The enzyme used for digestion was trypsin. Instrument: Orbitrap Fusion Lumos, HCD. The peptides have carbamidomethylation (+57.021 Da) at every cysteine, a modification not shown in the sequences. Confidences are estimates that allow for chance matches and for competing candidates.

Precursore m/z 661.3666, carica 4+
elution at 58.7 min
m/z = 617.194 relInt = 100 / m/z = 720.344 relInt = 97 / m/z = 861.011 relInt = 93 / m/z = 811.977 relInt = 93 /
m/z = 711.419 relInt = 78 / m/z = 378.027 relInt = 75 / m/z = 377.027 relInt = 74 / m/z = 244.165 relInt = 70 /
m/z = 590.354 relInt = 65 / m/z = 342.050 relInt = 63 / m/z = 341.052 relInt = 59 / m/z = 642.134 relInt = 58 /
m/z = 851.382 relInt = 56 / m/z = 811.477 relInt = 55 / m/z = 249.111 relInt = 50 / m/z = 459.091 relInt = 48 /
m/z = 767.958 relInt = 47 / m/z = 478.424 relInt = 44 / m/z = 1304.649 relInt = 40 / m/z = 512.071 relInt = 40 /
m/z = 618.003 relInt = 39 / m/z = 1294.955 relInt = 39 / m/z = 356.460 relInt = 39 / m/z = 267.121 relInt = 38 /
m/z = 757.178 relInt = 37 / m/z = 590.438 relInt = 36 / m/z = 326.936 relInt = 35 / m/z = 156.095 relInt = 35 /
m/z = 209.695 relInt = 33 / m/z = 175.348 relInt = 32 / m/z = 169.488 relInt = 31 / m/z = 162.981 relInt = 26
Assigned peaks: y2 (244.165); y10^2+ (590.354); y12^2+ (711.419); b6 (720.344); y13^2+ (767.958); y14^2+ (811.477); y14^2+ 13C (811.977); b7 (851.382); y15^2+ (861.011)
Peptide matches:
1. KAMFQNMAVSLIEHELIKTTLPK | strong, 90%
Mods: none | Precursor mass error: +1.4 ppm | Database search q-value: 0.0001